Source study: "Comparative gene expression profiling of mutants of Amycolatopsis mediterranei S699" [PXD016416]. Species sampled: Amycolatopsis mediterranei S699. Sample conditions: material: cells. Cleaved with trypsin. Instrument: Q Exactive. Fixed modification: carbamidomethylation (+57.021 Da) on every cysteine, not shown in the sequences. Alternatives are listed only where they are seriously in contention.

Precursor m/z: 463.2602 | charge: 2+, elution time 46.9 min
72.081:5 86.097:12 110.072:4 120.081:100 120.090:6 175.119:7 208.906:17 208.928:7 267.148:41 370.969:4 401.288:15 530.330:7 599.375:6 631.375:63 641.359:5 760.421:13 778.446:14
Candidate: FFTELLR - 0.99
Formula: C45H68N10O11
Monoisotopic mass: 924.5069 Da
Matched intensity: 80%
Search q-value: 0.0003
Organism: Amycolatopsis mediterranei
Ion assignments: 120.081 Imm-F, 631.375 y5, 267.148 a2, 401.288 y3, 778.446 y6, 86.097 Imm-L/I, 530.330 y4, 175.119 y1